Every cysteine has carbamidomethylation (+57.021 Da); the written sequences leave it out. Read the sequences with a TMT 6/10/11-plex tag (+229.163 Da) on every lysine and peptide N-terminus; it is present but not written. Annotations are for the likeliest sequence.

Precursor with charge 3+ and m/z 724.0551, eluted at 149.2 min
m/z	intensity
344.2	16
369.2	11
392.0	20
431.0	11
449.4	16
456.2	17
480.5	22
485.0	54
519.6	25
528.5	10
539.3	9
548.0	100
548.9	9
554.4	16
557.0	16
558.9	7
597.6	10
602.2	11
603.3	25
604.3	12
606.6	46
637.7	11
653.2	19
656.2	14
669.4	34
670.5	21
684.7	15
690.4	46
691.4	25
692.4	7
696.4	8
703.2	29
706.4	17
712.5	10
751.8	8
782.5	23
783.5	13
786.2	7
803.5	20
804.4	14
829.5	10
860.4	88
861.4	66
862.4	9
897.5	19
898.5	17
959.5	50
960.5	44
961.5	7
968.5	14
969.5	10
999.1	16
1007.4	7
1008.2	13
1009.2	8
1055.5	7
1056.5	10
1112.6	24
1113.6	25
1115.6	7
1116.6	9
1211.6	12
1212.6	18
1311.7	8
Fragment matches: 369.2 (y3) | 456.2 (y4) | 603.3 (y5) | 690.4 (y6) | 803.5 (y7) | 860.4 (y8) | 431.0 (y8^2) | 959.5 (y9) | 480.5 (y9^2) | 1115.6 (y11) | 637.7 (y13^2) | 751.8 (y15^2) | 344.2 (b1) | 554.4 (b3) | 669.4 (b4) | 782.5 (b5) | 897.5 (b6) | 968.5 (b7) | 485.0 (b7^2) | 1055.5 (b8) | 1112.6 (b9) | 557.0 (b9^2) | 1211.6 (b10) | 606.6 (b10^2) | 656.2 (b11^2) | 684.7 (b12^2) | 548.0 (b9-H2O^2) | 597.6 (b10-H2O^2) | 604.3 (y5 M+1) | 691.4 (y6 M+1) | 783.5 (b5 M+1) | 969.5 (b7 M+1)
First choice: NPLDIDASGVVGLSFSGHR (prob. 0.99)
PTMs: only the fixed ones | Elemental formula: C92[13C]4H153N26[15N]O30 | Calculated monoisotopic mass: 2169.1381 Da | Precursor error: +2.5 ppm | Intensity explained: 61% | Protein's organism: Homo sapiens | Neutral mass: 2169.143 Da | Residues whose order the peaks leave open: P2-L3, G17-R19

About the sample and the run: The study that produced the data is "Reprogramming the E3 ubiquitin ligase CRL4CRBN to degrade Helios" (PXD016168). The sample was prepared from Homo sapiens. The proteins had been digested by trypsin. Instrument = Orbitrap Fusion Lumos; fragmentation = CID. Fragment tolerance: 0.5 m/z.